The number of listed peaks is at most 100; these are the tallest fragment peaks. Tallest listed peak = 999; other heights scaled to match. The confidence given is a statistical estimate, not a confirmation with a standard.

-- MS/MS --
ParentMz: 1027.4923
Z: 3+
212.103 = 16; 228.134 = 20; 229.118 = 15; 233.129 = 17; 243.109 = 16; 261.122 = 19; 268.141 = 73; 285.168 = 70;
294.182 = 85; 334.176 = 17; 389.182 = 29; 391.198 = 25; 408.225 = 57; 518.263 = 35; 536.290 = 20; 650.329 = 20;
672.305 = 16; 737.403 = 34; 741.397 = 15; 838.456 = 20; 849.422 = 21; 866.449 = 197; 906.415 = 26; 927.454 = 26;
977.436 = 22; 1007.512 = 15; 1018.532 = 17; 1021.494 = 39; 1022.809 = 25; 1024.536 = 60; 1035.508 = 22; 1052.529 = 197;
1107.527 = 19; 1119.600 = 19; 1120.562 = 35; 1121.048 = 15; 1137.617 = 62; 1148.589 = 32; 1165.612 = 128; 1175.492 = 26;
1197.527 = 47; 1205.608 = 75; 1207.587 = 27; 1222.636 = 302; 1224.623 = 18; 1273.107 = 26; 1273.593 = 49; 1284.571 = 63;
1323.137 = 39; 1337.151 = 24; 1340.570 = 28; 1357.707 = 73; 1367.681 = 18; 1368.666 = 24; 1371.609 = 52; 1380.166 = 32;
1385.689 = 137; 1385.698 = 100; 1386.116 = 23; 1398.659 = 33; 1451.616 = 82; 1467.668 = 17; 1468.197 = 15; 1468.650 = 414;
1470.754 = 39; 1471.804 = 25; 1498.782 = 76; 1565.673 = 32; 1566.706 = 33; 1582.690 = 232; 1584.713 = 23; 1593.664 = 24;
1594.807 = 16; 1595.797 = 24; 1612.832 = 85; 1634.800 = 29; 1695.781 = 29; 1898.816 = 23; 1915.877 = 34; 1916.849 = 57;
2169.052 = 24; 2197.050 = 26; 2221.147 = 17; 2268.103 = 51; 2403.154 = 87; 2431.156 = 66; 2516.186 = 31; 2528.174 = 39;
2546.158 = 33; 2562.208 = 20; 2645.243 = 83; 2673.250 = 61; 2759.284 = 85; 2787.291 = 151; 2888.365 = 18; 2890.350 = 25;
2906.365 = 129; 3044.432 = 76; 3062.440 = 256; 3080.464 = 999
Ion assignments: 294.182 y2+ +FK, 1915.877 y17+, 1398.659 y25++, 285.168 b2+ +QR, 737.403 b7+, 866.449 b8+ +E, 1052.529 b9+ +W, 1165.612 b10+ +I, 1222.636 b11+ +G, 2787.291 b25+, 1468.197 y26-NH3++, 268.141 b2-NH3+, 849.422 b8-NH3+, 1035.508 b9-NH3+, 1148.589 b10-NH3+, 1205.608 b11-NH3+, 838.456 a8+, 1024.536 a9+, 1137.617 a10+, 1021.494 prec-H2O+++, 3080.464 prec+, 243.109 internal GQG
Best hit: QRPGQGLEWIGRIAPGSGSTYYNEM(ox)FK + a sodium ion in place of a proton (+21.982 Da) (site open)
Estimated probability: 0.30
Other possibilities: QRPGQGLEWIGRIAP(ox)GSGSTYYNEMFK with a sodium ion in place of a proton (+21.982 Da) (unlocalised) (0.10)
These differ only in where the modification sits.
Observed mass: 3079.455 Da

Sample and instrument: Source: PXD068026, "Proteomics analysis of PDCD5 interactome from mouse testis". The sample was prepared from Mus musculus. Sample details: material: testis; genotype: wild type; extract: PDCD5 immunoprecipitate. Proteins were subjected to digestion with trypsin. Spectra from Q Exactive Plus. Charge deconvolution was applied to those fragments whose charge was readable.